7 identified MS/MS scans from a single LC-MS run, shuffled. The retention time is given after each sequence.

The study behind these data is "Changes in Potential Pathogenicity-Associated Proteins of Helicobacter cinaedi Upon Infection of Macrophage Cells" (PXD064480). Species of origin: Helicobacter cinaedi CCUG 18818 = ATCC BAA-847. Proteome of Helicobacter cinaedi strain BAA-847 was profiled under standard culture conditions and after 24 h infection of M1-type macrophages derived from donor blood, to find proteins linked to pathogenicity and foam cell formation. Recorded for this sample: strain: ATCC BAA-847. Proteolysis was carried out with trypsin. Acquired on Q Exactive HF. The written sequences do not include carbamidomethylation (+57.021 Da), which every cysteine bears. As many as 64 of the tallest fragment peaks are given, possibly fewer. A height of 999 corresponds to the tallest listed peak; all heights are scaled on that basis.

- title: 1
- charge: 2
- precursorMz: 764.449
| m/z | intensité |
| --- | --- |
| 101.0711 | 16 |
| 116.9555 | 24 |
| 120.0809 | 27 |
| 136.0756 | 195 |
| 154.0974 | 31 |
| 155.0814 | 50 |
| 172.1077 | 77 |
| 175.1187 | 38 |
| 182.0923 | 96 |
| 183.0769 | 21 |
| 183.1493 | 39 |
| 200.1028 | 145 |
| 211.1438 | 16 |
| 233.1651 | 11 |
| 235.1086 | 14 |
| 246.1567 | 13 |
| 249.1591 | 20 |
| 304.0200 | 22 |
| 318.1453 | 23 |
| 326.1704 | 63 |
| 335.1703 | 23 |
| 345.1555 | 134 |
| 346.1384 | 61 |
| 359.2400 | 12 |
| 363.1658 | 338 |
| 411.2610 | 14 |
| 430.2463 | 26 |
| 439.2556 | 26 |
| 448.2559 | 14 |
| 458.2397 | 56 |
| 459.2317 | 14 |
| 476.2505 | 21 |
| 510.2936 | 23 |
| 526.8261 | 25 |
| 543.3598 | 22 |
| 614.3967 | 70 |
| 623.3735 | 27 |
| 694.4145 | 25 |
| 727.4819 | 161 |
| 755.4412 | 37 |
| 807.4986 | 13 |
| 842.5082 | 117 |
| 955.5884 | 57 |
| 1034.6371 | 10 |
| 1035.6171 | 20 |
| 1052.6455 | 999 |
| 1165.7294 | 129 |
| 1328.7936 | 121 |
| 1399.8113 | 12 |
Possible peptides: {"QAYLPLDIALALAR": 0.99}
Interpreted peaks: 175.1187 -> y1, 246.1567 -> y2, 359.2400 -> y3, 543.3598 -> y5, 614.3967 -> y6, 727.4819 -> y7, 842.5082 -> y8, 955.5884 -> y9, 1052.6455 -> y10, 526.8261 -> y10++, 1165.7294 -> y11, 1328.7936 -> y12, 200.1028 -> b2, 363.1658 -> b3, 476.2505 -> b4, 1034.6371 -> y10-H2O, 1035.6171 -> y10-NH3, 182.0923 -> b2-H2O, 183.0769 -> b2-NH3, 345.1555 -> b3-H2O, 346.1384 -> b3-NH3, 458.2397 -> b4-H2O, 101.0711 -> a1, 172.1077 -> a2, 335.1703 -> a3, 448.2559 -> a4, 755.4412 -> parent-H2O++, 183.1493 -> int(LP-CO), 211.1438 -> int(LP), 235.1086 -> int(AY), 326.1704 -> int(PLD), 439.2556 -> int(LPLD), 510.2936 -> int(PLDIA), 623.3735 -> int(PLDIAL), 136.0756 -> Imm-Y
Elution time: 124.1 minutes

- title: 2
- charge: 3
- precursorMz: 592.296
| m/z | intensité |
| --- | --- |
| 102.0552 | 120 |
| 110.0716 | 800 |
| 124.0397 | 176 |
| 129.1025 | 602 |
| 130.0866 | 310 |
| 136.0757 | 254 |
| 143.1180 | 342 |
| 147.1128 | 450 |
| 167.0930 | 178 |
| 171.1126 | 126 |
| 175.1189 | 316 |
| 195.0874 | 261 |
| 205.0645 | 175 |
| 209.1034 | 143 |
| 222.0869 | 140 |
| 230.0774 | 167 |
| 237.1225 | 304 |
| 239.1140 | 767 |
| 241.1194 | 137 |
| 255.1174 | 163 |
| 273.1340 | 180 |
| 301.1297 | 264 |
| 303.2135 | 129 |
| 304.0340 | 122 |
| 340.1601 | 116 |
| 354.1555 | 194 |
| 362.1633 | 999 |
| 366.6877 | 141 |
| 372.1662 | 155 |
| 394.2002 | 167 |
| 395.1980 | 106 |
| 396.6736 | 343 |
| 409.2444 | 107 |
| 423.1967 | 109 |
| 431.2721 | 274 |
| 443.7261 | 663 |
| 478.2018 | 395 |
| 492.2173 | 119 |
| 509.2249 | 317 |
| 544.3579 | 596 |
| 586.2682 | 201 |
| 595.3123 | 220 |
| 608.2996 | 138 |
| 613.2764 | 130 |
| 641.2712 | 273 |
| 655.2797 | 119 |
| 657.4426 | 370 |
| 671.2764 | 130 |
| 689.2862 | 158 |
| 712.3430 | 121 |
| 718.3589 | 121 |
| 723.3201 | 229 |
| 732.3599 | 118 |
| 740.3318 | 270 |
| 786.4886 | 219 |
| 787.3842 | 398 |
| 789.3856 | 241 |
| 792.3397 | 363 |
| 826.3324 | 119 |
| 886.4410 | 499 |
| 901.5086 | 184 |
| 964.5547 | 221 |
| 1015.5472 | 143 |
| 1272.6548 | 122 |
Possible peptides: {"THTYGEANDEILQKR": 0.99}
Interpreted peaks: 175.1189 -> y1, 303.2135 -> y2, 431.2721 -> y3, 544.3579 -> y4, 657.4426 -> y5, 786.4886 -> y6, 901.5086 -> y7, 1015.5472 -> y8, 1272.6548 -> y11, 718.3589 -> y12++, 239.1140 -> b2, 340.1601 -> b3, 689.2862 -> b6, 671.2764 -> b6-H2O, 102.0552 -> Imm-E, 110.0716 -> Imm-H, 136.0757 -> Imm-Y
Elution time: 42.0 minutes

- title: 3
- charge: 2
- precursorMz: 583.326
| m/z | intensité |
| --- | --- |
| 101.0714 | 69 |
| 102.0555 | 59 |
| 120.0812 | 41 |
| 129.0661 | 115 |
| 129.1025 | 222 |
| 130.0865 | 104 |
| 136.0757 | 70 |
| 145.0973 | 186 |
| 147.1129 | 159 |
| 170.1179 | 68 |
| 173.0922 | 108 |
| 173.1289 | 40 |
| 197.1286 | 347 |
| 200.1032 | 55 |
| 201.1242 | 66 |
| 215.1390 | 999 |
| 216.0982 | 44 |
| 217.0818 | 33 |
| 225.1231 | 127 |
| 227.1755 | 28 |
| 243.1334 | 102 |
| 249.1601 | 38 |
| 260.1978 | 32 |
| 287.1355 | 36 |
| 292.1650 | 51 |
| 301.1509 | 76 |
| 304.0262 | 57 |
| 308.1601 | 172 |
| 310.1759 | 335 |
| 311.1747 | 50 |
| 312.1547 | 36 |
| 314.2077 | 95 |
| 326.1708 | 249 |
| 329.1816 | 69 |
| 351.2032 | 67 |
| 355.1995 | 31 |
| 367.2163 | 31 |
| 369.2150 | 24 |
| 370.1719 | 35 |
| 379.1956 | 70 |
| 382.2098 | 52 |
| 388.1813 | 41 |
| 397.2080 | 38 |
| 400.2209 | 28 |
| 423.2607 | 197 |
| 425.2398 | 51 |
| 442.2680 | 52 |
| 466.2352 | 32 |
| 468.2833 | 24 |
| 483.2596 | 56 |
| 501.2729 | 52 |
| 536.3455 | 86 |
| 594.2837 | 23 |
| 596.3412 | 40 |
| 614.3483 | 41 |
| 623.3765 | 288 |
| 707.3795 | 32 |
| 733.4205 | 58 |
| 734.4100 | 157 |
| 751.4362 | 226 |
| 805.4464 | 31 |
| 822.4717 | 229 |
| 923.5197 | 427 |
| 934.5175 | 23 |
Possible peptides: {"EITAQSLLYK": 0.99}
Interpreted peaks: 147.1129 -> y1, 310.1759 -> y2, 423.2607 -> y3, 536.3455 -> y4, 623.3765 -> y5, 751.4362 -> y6, 822.4717 -> y7, 923.5197 -> y8, 243.1334 -> b2, 129.1025 -> y1-H2O, 130.0865 -> y1-NH3, 292.1650 -> y2-H2O, 733.4205 -> y6-H2O, 734.4100 -> y6-NH3, 367.2163 -> y6-H2O++, 805.4464 -> y7-NH3, 225.1231 -> b2-H2O, 326.1708 -> b3-H2O, 397.2080 -> b4-H2O, 102.0555 -> a1, 215.1390 -> a2, 145.0973 -> int(TA-CO), 173.0922 -> int(TA), 173.1289 -> int(SL-CO), 200.1032 -> int(AQ), 201.1242 -> int(SL), 216.0982 -> int(QS), 227.1755 -> int(LL), 287.1355 -> int(AQS), 301.1509 -> int(TAQ), 314.2077 -> int(SLL), 329.1816 -> int(QSL), 388.1813 -> int(TAQS), 400.2209 -> int(AQSL), 442.2680 -> int(QSLL), 101.0714 -> Imm-Q, 136.0757 -> Imm-Y
Elution time: 81.3 minutes

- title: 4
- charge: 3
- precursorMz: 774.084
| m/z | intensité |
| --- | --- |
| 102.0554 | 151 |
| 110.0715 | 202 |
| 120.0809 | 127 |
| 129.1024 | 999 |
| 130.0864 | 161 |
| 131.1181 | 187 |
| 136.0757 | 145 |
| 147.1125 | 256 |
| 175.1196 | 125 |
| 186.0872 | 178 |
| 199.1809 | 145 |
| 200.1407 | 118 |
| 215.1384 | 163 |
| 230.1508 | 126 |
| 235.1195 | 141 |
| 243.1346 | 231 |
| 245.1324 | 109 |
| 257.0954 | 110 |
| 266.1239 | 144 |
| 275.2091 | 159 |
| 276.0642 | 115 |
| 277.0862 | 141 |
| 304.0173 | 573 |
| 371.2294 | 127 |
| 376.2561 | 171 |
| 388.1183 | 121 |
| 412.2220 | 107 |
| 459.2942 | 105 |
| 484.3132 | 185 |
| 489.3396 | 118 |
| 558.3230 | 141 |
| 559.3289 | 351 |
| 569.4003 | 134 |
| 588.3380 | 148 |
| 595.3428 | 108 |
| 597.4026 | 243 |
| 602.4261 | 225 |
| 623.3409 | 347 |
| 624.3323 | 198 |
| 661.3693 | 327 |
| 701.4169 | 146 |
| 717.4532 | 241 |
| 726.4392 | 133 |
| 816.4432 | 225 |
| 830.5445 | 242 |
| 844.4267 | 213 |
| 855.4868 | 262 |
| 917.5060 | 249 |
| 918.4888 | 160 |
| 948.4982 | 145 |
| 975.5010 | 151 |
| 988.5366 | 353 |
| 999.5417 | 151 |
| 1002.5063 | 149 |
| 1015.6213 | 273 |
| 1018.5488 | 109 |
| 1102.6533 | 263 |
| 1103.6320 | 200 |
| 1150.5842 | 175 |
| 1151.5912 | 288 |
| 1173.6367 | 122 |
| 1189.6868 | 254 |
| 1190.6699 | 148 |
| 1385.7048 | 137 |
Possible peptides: {"KLEIIEEM(ox)ESSGQIDLLTKK": 0.99}
Interpreted peaks: 147.1125 -> y1, 275.2091 -> y2, 376.2561 -> y3, 489.3396 -> y4, 602.4261 -> y5, 717.4532 -> y6, 830.5445 -> y7, 1015.6213 -> y9, 1102.6533 -> y10, 1189.6868 -> y11, 595.3428 -> y11++, 975.5010 -> y17++, 371.2294 -> b3, 484.3132 -> b4, 597.4026 -> b5, 726.4392 -> b6, 855.4868 -> b7, 1002.5063 -> b8, 129.1024 -> y1-H2O, 130.0864 -> y1-NH3, 569.4003 -> a5, 102.0554 -> Imm-E
Elution time: 86.7 minutes

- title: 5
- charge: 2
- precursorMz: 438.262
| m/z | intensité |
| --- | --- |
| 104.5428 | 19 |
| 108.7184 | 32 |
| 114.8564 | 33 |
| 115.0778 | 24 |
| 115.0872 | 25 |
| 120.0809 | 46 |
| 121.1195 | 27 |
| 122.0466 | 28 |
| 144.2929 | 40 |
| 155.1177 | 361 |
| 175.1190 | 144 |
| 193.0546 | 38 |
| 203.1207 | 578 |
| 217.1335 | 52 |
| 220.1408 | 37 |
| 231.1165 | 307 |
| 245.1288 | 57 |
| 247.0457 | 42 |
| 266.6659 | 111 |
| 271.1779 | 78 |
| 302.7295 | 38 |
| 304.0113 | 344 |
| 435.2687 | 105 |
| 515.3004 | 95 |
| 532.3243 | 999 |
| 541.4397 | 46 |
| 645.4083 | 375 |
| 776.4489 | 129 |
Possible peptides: {"VMIPFLR": 0.99}
Interpreted peaks: 175.1190 -> y1, 435.2687 -> y3, 532.3243 -> y4, 266.6659 -> y4++, 645.4083 -> y5, 776.4489 -> y6, 231.1165 -> b2, 271.1779 -> y2-NH3, 515.3004 -> y4-NH3, 203.1207 -> a2, 217.1335 -> int(PF-CO), 245.1288 -> int(PF), 120.0809 -> Imm-F
Elution time: 108.2 minutes

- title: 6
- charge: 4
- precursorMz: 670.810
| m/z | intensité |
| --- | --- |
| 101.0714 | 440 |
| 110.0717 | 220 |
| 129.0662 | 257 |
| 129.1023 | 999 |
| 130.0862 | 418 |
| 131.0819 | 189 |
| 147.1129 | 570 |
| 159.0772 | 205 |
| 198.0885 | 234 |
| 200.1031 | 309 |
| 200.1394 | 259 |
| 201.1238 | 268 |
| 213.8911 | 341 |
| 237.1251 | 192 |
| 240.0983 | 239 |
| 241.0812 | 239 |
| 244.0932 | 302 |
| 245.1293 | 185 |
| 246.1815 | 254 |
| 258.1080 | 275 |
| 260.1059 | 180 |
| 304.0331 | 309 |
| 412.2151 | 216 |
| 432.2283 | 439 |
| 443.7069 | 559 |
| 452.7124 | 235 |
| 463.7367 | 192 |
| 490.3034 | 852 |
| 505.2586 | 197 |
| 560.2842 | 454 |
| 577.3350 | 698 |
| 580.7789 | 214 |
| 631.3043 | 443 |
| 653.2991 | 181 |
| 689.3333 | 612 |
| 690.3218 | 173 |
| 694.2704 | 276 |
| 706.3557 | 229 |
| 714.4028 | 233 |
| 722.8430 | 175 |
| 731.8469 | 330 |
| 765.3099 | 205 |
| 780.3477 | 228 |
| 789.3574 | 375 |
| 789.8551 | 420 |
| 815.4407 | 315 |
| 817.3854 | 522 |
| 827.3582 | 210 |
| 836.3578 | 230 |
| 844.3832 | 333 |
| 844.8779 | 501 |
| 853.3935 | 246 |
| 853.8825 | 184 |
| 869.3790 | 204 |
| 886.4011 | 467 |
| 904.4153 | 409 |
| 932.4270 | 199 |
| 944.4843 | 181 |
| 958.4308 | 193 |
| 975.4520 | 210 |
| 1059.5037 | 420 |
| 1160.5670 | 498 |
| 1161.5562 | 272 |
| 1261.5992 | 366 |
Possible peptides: {"KATMQEQSAQDSNTTDETHSPFVK": 0.99}
Interpreted peaks: 147.1129 -> y1, 246.1815 -> y2, 490.3034 -> y4, 577.3350 -> y5, 714.4028 -> y6, 815.4407 -> y7, 944.4843 -> y8, 1059.5037 -> y9, 1160.5670 -> y10, 580.7789 -> y10++, 1261.5992 -> y11, 631.3043 -> y11++, 731.8469 -> y13++, 789.3574 -> y14++, 853.3935 -> y15++, 932.4270 -> y17++, 200.1394 -> b2, 432.2283 -> b4, 560.2842 -> b5, 689.3333 -> b6, 817.3854 -> b7, 904.4153 -> b8, 452.7124 -> b8++, 975.4520 -> b9, 653.2991 -> b12++, 129.1023 -> y1-H2O, 130.0862 -> y1-NH3, 463.7367 -> y8-H2O++, 722.8430 -> y13-H2O++, 780.3477 -> y14-H2O++, 844.3832 -> y15-H2O++, 844.8779 -> y15-NH3++, 886.4011 -> b8-H2O, 443.7069 -> b8-H2O++, 958.4308 -> b9-NH3, 131.0819 -> int(SA-CO), 159.0772 -> int(SA), 200.1031 -> int(AQ), 240.0983 -> int(QE-H2O), 244.0932 -> int(QD), 245.1293 -> int(PF), 258.1080 -> int(QE), 260.1059 -> int(MQ), 101.0714 -> Imm-Q, 110.0717 -> Imm-H, 789.8551 -> y14++ 13C
Elution time: 44.7 minutes

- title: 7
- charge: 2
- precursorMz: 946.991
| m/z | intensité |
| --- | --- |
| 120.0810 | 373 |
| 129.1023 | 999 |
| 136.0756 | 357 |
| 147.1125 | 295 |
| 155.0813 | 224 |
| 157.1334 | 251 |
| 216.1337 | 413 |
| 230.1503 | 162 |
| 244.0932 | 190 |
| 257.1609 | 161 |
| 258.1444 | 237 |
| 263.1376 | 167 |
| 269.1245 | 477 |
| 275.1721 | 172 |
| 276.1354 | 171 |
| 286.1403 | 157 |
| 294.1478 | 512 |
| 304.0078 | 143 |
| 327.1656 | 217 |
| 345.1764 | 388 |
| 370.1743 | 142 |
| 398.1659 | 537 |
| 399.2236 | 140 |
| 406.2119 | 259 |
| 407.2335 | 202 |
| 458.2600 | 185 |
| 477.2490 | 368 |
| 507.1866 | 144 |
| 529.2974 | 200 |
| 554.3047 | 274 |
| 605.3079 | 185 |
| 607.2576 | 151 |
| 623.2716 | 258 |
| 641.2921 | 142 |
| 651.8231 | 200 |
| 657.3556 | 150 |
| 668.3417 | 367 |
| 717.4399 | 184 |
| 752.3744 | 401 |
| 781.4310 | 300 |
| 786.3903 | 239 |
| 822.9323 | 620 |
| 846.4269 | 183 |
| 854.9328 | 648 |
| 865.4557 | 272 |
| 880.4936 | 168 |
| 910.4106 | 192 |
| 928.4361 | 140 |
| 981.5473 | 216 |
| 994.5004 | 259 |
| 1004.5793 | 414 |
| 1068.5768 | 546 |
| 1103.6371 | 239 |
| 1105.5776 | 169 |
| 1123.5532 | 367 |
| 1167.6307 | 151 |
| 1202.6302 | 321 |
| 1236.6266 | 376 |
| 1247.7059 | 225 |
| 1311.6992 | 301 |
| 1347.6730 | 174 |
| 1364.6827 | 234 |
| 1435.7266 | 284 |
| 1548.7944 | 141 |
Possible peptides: {"SKELAQLEEIFQAMQK": 0.99}
Interpreted peaks: 147.1125 -> y1, 275.1721 -> y2, 406.2119 -> y3, 477.2490 -> y4, 605.3079 -> y5, 752.3744 -> y6, 865.4557 -> y7, 994.5004 -> y8, 1123.5532 -> y9, 1236.6266 -> y10, 1364.6827 -> y11, 1435.7266 -> y12, 1548.7944 -> y13, 216.1337 -> b2, 345.1764 -> b3, 458.2600 -> b4, 529.2974 -> b5, 657.3556 -> b6, 129.1023 -> y1-H2O, 257.1609 -> y2-H2O, 258.1444 -> y2-NH3, 327.1656 -> b3-H2O, 120.0810 -> Imm-F
Elution time: 117.0 minutes